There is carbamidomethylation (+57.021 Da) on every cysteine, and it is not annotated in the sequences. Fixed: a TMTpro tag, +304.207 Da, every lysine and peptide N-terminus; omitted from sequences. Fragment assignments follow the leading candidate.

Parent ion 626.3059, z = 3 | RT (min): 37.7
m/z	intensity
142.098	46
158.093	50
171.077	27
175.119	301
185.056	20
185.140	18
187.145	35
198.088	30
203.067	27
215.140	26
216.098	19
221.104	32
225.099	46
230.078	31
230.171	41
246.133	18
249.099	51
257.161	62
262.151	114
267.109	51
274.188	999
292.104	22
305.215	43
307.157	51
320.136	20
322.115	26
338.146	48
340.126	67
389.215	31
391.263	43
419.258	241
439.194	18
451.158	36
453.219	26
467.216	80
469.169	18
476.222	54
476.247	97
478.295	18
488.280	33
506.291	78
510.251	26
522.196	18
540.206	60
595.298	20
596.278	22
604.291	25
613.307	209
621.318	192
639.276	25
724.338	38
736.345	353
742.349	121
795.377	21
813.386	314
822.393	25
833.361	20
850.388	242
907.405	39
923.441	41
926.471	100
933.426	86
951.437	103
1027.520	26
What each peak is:
  274.188 y2
  736.345 b4
  813.386 y7
  175.119 y1
  850.388 b5
  419.258 b1
  613.307 y5
  621.318 b3
  742.349 y6
  951.437 b6
  926.471 y8
  476.247 y4
  933.426 b6-H2O
  506.291 b2
  340.126 int HSD
  257.161 y2-NH3
  267.109 int EH
  307.157 y5++
  249.099 int EH-H2O
  158.093 y1-NH3
  338.146 int AEH
  225.099 int HS
  391.263 a1
  305.215 tag ion
  923.441 a6
  724.338 y6-H2O
  187.145 int TL-CO
  488.280 b2-H2O
  230.078 int DN
  389.215 y3
  198.088 int NT-H2O
  203.067 int SD
  215.140 int TL
  322.115 int HSD-H2O
  1027.520 y9
  604.291 b3-NH3
  822.393 a5
  596.278 y5-NH3
  795.377 y7-H2O
  320.136 int AEH-H2O
  595.298 y5-H2O
  185.056 int SD-H2O
  833.361 b5-NH3
  216.098 int NT
  469.169 int EHSD
  439.194 int HSDV
  478.295 a2
Matches:
* NSDDNTLAEHSDVR (99%)
Chemical formula: C69[13C]7H122N22[15N]2O31; Calculated mass: 1875.8883 Da; Precursor error: +4.0 ppm; Intensity explained: 87%; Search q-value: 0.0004; Neutral mass: 1875.896 Da

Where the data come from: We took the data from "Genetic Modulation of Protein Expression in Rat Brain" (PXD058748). Species sampled: Rattus norvegicus. The sample: material: whole brain. The proteins underwent trypsin digestion. Acquisition: HCD on Orbitrap Fusion.